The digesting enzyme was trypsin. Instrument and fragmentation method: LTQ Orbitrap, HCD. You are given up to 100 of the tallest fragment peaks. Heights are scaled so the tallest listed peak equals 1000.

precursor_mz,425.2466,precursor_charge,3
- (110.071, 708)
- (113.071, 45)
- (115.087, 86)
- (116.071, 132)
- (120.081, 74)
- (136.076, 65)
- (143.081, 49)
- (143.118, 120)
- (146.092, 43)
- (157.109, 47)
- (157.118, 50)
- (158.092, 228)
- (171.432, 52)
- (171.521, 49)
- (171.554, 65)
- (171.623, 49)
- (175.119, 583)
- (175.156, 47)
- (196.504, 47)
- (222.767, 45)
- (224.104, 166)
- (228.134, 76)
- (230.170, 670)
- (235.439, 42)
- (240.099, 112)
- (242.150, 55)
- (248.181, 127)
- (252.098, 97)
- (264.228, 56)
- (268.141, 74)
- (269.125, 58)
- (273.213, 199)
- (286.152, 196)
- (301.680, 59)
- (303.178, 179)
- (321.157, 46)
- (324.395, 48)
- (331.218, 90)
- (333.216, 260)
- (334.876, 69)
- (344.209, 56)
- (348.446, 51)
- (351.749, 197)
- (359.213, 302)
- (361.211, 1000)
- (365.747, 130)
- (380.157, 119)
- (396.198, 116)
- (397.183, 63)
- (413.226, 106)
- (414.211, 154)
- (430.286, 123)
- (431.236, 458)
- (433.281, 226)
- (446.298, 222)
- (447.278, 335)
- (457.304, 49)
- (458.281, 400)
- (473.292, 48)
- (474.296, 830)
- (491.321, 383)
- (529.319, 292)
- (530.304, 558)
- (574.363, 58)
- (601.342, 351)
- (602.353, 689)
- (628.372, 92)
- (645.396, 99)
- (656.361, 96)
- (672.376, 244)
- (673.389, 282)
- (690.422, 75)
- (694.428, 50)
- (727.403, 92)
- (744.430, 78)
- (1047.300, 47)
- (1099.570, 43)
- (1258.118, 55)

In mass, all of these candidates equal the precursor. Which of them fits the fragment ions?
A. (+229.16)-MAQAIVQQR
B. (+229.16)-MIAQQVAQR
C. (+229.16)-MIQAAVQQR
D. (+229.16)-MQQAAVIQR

Answer: C

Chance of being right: 99%
Peak annotations: 115.09 is int AA-CO, 143.08 is int AA, 157.11 is y1-H2O, 158.09 is y1-NH3, 175.12 is y1, 228.13 is int VQ, 230.17 is tag ion, 242.15 is int IQ, 286.15 is y2-NH3, 303.18 is y2, 333.22 is a1, 361.21 is b1, 413.23 is y3-H2O, 414.21 is y3-NH3, 431.24 is y3, 446.30 is a2, 474.30 is b2, 530.30 is y4, 574.36 is a3, 601.34 is y5, 602.35 is b3, 645.40 is a4, 656.36 is b4-NH3, 672.38 is y6, 673.39 is b4, 727.40 is b5-NH3, 744.43 is b5